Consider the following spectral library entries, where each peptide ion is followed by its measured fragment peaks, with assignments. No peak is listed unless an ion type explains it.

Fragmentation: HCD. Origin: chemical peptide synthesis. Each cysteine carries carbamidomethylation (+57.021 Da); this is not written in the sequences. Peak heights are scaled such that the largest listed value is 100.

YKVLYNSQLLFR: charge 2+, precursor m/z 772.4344
136.0758	7 "immonium Y"
175.1189	7 "y1+"
185.1644	2 "int(VL-CO)"
213.1601	3 "int(VL)"
275.1388	8 "b2-NH3+"
292.1653	72 "b2+"
322.1870	13 "y2+"
341.2542	5 "int(KVL)"
363.2361	2 "a3+"
373.2238	11 "b3-H2O+"
374.2068	4 "b3-NH3+"
376.2233	2 "int(VLY)"
391.2337	52 "b3+"
435.2702	9 "y3+"
476.3223	5 "a4+"
487.2905	2 "b4-NH3+"
504.3176	25 "b4+"
512.2708	2 "y8-NH3++"
548.3566	7 "y4+"
568.3123	2 "y9-H2O++"
626.8508	2 "y10++"
639.3819	3 "a5+"
667.3816	11 "b5+"
676.4124	7 "y5+"
682.3871	1 "y11-NH3++"
690.9036	29 "y11++"
763.4437	30 "y6+"
763.9263	18 "p-NH3++"
781.4184	4 "b6+"
860.4642	2 "y7-NH3+"
868.4613	2 "b7+"
877.4892	55 "y7+"
996.5193	3 "b8+"
1023.5297	2 "y8-NH3+"
1040.5515	92 "y8+"
1109.5924	4 "b9+"
1153.6362	100 "y9+"
1222.6936	5 "b10+"
1235.6823	3 "y10-NH3+"
1252.7046	100 "y10+"
1369.7552	3 "b11+"
How sure: 99%

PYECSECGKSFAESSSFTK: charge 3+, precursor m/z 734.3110
102.0547	5 "immonium E"
120.0809	40 "immonium F"
129.1023	74 "y1-H2O+"
130.0863	18 "y1-NH3+"
133.0433	16 "immonium C(cam)"
136.0759	36 "immonium Y"
147.1128	23 "y1+"
173.0916	4 "int(AE-CO)"
186.1235	17 "int(GK)"
199.0719	8 "int(SE-H2O)"
201.0869	7 "int(AE)"
207.1127	14 "int(SF-CO)"
217.0818	9 "int(SE)"
219.1124	5 "int(FA)"
221.1286	4 "int(FT-CO)"
230.1498	10 "y2-H2O+"
233.1284	100 "a2+"
235.1075	8 "int(SF)"
248.0702	5 "int(CS)"
248.1605	33 "y2+"
249.1231	4 "int(FT)"
261.1234	35 "b2+"
265.1179	12 "int(YE-CO)"
272.0695	6 "int(EC-H2O)"
290.0800	12 "int(EC)"
293.1129	13 "int(YE)"
306.1468	5 "int(SFA)"
346.1536	11 "int(CGK)"
359.1013	12 "int(ECS-H2O)"
377.1121	14 "int(ECS)"
390.1664	20 "b3+"
395.2295	17 "y3+"
453.1433	6 "int(YEC)"
482.2624	10 "y4+"
550.1964	10 "b4+"
569.2942	10 "y5+"
638.3166	4 "y12++"
656.3257	20 "y6+"
718.3334	5 "y13++"
766.2700	4 "b6+"
767.3583	3 "y7-H2O+"
785.3665	13 "y7+"
856.4088	21 "y8+"
1003.4808	12 "y9+"
1072.5045	5 "y10-H2O+"
1090.5063	21 "y10+"
1218.5968	4 "y11+"
1275.6245	7 "y12+"
1435.6466	4 "y13+"
How sure: 99%